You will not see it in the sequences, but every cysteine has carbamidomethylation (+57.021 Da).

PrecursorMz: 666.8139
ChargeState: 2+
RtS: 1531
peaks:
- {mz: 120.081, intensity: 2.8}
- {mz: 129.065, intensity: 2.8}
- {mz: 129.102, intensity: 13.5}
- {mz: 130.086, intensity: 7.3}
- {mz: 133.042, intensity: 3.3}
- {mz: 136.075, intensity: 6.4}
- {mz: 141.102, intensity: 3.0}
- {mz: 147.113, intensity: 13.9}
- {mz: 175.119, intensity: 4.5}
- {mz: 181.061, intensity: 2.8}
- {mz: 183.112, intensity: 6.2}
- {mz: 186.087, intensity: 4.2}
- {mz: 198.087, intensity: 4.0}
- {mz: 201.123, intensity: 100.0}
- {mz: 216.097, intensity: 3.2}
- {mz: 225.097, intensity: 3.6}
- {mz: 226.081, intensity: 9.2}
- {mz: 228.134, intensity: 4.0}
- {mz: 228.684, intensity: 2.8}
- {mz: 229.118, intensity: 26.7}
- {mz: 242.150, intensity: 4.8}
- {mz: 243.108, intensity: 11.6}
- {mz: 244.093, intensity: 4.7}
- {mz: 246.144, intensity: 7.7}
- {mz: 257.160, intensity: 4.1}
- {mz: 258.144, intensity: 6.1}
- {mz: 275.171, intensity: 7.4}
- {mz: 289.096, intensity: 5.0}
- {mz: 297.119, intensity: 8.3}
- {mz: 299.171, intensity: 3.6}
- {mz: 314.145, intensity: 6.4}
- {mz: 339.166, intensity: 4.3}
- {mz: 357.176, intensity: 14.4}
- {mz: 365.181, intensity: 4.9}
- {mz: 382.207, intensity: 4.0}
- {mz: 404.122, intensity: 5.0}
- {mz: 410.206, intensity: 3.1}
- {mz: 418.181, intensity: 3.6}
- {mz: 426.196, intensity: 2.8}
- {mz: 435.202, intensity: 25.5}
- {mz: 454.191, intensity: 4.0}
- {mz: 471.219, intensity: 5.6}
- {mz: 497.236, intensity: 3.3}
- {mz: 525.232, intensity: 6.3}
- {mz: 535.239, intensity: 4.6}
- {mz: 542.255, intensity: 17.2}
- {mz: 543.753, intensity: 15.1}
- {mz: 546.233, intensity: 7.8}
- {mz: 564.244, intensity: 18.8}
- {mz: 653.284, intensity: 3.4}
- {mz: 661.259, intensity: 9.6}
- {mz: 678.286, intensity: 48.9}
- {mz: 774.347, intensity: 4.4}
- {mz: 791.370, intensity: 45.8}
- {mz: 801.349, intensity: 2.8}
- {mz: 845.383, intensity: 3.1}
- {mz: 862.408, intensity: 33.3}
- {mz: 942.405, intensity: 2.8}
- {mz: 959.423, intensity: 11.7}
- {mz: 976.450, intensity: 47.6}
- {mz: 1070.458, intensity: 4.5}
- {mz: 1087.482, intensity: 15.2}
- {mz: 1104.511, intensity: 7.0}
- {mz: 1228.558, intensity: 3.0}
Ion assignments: y1 (147.113) | y2 (275.171) | y3 (435.202) | y4 (564.244) | y5 (678.286) | y6 (791.370) | y7 (862.408) | y8 (976.450) | y9 (1104.511) | b2 (229.118) | b3 (357.176) | b4 (471.219) | b5 (542.255) | y1-18 (129.102) | y1-17 (130.086) | y2-18 (257.160) | y2-17 (258.144) | y4-18 (546.233) | y5-17 (661.259) | y6-17 (774.347) | y7-17 (845.383) | y8-17 (959.423) | y9-17 (1087.482) | y9-18^2 (543.753) | b3-18 (339.166) | b4-17 (454.191) | b5-17 (525.232) | a2 (201.123) | internal NA (186.087) | internal NE-28 (216.097) | internal NE-18 (226.081) | internal LN (228.134) | internal LQ (242.150) | internal QN (243.108) | internal NE (244.093) | internal CQ (289.096) | internal NAL (299.171) | internal QNA (314.145) | internal NEC (404.122) | C(cam) immonium (133.042)
Top hit: DLQNALNECQK
Probability: 99%
Mass error: -0.5 ppm
Explained intensity: 86%
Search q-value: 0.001
Order not shown by the fragments: D1-L2

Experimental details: The proteins had been digested by trypsin. Which instrument and fragmentation? Q Exactive HF and HCD.